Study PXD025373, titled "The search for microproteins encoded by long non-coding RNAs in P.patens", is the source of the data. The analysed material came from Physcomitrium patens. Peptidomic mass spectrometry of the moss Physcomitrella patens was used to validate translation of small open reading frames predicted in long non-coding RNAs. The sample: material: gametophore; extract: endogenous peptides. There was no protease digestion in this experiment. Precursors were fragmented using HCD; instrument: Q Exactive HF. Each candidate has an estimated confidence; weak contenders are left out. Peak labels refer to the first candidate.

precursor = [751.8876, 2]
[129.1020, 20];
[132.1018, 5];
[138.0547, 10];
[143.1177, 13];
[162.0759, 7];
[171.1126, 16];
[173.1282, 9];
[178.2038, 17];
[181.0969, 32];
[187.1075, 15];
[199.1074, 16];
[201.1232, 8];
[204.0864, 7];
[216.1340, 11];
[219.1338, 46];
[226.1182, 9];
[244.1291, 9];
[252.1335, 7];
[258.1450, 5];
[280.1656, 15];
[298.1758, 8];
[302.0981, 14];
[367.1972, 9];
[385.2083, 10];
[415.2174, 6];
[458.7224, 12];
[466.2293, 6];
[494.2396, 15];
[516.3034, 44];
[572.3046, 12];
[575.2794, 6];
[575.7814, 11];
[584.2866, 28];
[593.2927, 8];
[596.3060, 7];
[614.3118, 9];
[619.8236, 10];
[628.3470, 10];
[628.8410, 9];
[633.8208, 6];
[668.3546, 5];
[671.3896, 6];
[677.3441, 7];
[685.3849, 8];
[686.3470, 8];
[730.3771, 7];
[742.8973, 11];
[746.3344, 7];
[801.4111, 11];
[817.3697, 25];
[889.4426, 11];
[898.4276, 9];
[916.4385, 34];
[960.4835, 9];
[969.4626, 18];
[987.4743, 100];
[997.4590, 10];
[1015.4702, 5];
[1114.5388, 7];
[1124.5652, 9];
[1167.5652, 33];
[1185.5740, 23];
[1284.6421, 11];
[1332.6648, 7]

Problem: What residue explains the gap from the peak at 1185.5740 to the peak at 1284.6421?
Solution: The gap is 99.0681, which matches valine (V), residue mass 99.0684.

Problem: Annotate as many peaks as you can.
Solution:
y(1) +L: 132.1018
y(2) +S: 219.1338
y(5) +PTV: 516.3034
y(14): 1332.6648
b(2) +AV: 171.1126
b(3) +S: 258.1450
b(6) +KGE: 572.3046
b(8) +GT: 730.3771
b(9) +A: 801.4111
b(10) +D: 916.4385
b(10) 2+: 458.7224
b(11) +A: 987.4743
b(11) 2+: 494.2396
b(13) +PT: 1185.5740
b(13) 2+: 593.2927
b(14) +V: 1284.6421
b(15) 2+ +S: 686.3470
y(2)-H2O: 201.1232
y(13)-H2O 2+: 614.3118
b(10)-H2O: 898.4276
b(11)-H2O: 969.4626
b(13)-H2O: 1167.5652
b(13)-H2O 2+: 584.2866
b(14)-H2O 2+: 633.8208
a(2): 143.1177
int PT-H2O: 181.0969
int VS: 187.1075
int PT: 199.1074
int SK: 216.1340
int PTV-H2O: 280.1656
int PTV: 298.1758
int PTVS: 385.2083

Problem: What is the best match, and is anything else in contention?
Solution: AVSKGEGTADAPTVSL
ID confidence: almost certain

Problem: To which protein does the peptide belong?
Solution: Chlorophyll a-b binding protein, chloroplastic (LOC112282490, A0A2K1KKR9), residues 39 to 54.

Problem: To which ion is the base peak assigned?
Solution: m/z 987.4743 is due to b(11), that is, the first 11 residues (AVSKGEGTADA), charge 1+.

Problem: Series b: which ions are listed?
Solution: b2, b3, b6, b8, b9, b10, b11, b13, b14 and b15.